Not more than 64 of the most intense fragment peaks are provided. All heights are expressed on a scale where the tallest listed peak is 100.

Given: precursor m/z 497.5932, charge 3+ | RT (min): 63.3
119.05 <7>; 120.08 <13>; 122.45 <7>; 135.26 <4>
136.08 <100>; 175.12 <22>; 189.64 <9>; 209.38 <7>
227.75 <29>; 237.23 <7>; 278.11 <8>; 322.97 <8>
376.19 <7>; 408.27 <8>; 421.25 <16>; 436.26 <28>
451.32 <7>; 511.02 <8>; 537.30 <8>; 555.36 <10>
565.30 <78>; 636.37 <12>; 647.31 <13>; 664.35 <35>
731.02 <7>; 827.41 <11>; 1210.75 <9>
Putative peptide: [+304.2071]-MEVYNEFVR
Probability: 99%
Modified residues: a TMTpro tag on the N-terminus; Formula: C61[13C]7H104N14[15N]2O19S; Calculated monoisotopic mass: 1489.7560 Da; Precursor mass error: +1.2 ppm; Protein: Probable ATP-dependent RNA helicase DDX10 (DDX10, Q13206); Observed mass: 1489.758 Da; Order taken from the database: N5-E6, F7-V8
Labelled peaks:
136.08: imm Y
565.30: b2
664.35: y5
436.26: b1
175.12: y1
421.25: y3
647.31: y5-NH3
120.08: imm F
636.37: a3
827.41: y6
278.11: int YN
537.30: a2
408.27: a1

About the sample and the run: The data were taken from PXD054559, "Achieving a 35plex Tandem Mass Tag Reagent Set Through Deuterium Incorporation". Taxon: Homo sapiens. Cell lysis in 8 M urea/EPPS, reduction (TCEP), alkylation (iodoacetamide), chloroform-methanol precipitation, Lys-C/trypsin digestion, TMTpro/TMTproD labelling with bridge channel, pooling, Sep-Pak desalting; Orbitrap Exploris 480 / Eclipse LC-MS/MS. The proteins underwent trypsin digestion. The spectra were recorded with HCD fragmentation.